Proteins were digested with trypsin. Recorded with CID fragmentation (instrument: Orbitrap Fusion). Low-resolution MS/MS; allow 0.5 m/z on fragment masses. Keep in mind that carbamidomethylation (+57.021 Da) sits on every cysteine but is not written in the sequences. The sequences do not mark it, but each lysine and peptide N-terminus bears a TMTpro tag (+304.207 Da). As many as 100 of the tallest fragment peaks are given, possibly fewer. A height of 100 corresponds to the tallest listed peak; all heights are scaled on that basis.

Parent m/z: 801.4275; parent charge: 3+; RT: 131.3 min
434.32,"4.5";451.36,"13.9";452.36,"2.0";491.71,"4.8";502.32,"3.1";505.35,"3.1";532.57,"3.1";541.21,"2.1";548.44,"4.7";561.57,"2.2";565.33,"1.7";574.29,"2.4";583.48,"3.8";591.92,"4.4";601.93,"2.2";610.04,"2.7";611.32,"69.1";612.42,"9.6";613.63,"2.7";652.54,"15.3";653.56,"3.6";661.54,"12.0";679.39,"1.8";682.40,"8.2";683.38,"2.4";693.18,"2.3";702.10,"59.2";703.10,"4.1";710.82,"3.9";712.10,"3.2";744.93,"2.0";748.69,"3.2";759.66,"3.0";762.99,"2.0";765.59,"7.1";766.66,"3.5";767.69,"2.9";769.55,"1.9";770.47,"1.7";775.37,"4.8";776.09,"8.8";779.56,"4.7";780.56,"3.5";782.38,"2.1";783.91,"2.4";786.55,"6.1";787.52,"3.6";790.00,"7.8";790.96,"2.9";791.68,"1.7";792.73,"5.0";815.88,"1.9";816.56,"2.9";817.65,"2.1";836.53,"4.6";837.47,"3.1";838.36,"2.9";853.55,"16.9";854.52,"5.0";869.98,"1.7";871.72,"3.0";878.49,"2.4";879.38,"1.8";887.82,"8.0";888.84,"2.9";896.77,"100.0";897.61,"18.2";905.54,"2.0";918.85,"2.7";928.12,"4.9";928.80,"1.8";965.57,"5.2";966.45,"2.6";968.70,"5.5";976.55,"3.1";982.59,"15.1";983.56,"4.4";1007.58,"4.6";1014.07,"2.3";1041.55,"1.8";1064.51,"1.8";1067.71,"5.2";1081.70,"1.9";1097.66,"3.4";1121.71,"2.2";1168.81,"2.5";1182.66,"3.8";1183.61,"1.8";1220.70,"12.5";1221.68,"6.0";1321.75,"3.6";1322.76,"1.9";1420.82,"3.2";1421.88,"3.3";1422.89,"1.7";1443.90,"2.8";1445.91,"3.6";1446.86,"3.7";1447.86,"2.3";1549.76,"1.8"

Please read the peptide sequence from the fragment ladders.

A neutral mass of 2401.261 Da follows from the precursor at m/z 801.4275 with charge 3+.

With water plus a proton (19.018) as the starting point, the y ladder from the C-terminus reads:
y1 451.36: +432.34 = K(+304.21)
y2 611.32: +159.96 = C(+57.02)
y3 682.40: +71.08 = A
y5 853.55: +171.15 = a gap consistent with G + N
y6 982.59: +129.04 = E
y8 1182.66: +200.07 = a gap consistent with A + E, or L/I + S, or T + V
Whole peptide (MH+) minus the last y ion: 1219.61 = an unassigned stretch

Take a proton (1.007) as the start and read the b series from the N-terminus:
b ion 765.59: +764.58 = an unassigned stretch
b ion 878.49: +112.90 = L/I
b ion 1007.58: +129.09 = E
b ion 1121.71: +114.13 = N
b ion 1220.70: +98.99 = V
b ion 1321.75: +101.05 = T
b ion 1420.82: +99.07 = V
b ion 1549.76: +128.94 = E

Partial sequence: {764.58}LENVTVE{171.15}ACK. L = Leu or Ile.

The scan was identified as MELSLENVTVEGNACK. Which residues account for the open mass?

- (tmtpro)-MELS: calculated 764.406, observed 764.58
- GN: calculated 171.064, observed 171.15
Its calculated mass is 2401.248 Da, and the precursor gives 2401.261.

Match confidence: 0.99
Ions assigned: 451.36 = y1 | 452.36 = y1 M+1 | 591.92 = y8(2+) | 611.32 = y2 | 612.42 = y2 M+1 | 652.54 = b9-18(2+) | 661.54 = b9(2+) | 682.40 = y3 | 683.38 = y3 M+1 | 702.10 = b10-18(2+) | 762.99 = y11(2+) | 765.59 = b4 | 766.66 = b4 M+1 | 853.55 = y5 | 854.52 = y5 M+1 | 878.49 = b5 | 887.82 = b14-18(2+) | 896.77 = b14(2+) | 982.59 = y6 | 983.56 = y6 M+1 | 1007.58 = b6 | 1121.71 = b7 | 1182.66 = y8 | 1183.61 = y8 M+1 | 1220.70 = b8 | 1221.68 = b8 M+1 | 1321.75 = b9 | 1322.76 = b9 M+1 | 1420.82 = b10 | 1421.88 = b10 M+1 | 1549.76 = b11